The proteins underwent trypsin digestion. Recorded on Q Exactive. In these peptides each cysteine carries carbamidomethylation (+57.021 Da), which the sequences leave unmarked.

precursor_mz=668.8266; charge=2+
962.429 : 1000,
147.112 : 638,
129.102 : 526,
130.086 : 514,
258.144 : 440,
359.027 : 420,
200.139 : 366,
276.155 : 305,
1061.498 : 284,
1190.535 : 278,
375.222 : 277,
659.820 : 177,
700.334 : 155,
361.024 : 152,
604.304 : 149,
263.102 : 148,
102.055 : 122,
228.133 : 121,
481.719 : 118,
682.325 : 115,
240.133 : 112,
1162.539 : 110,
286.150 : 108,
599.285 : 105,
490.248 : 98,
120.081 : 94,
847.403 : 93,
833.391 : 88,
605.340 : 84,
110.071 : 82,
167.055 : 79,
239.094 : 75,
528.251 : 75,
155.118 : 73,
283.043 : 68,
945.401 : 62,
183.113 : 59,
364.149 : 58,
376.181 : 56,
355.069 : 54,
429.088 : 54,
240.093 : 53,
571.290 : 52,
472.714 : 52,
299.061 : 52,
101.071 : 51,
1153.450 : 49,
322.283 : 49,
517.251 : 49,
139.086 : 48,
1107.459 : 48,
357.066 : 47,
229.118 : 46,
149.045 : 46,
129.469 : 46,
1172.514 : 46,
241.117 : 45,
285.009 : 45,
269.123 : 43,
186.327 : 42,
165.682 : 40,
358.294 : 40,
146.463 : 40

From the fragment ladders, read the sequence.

Neutral precursor mass: 1335.639 Da, from m/z 668.8266 at charge 2+.

y-ion ladder, read starting at the C-terminus, from H2O plus a proton (19.018):
y1 147.112: +128.094 = K
y2 276.155: +129.043 = E
y3 375.222: +99.067 = V
y4 490.248: +115.026 = D
Going from the last y ion to the whole peptide (MH+): 846.40 = a gap (residues unknown)

b series, reading in from the N-terminus, initial value a proton (1.007):
b2 286.150: +285.143 = perhaps E + R, or V + W (order unknown)
b4 528.251: +242.101 = perhaps N + Q (order unknown)
b5 599.285: +71.034 = A
b6 700.334: +101.049 = T
b7 847.403: +147.069 = F
b8 962.429: +115.026 = D
b9 1061.498: +99.069 = V
b10 1190.535: +129.037 = E
How far from the last b ion to MH+ minus water? 128.10 = K

These steps get as far as [285.143 Da][242.101 Da]ATFDVEK, leaving the gaps open.

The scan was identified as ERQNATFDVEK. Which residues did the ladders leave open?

ER weighs 285.144, for the gap of 285.143.
QN weighs 242.102, for the gap of 242.101.
Whole peptide: calculated 1335.642 Da, measured 1335.639.

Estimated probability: 0.99
Assignments: 101.071 = Imm-Q, 102.055 = a1, 120.081 = Imm-F, 129.102 = y1-18, 130.086 = y1-17, 147.112 = y1, 229.118 = internal VE, 258.144 = y2-18, 263.102 = internal FD, 269.123 = b2-17, 276.155 = y2, 286.150 = b2, 364.149 = internal TFD, 375.222 = y3, 472.714 = b8-18(2+), 481.719 = b8(2+), 490.248 = y4, 517.251 = y9-18(2+), 528.251 = b4, 571.290 = a5, 599.285 = b5, 604.304 = y10(2+), 659.820 = precursor-18(2+), 682.325 = b6-18, 700.334 = b6, 847.403 = b7, 945.401 = b8-17, 962.429 = b8, 1061.498 = b9, 1162.539 = a10, 1190.535 = b10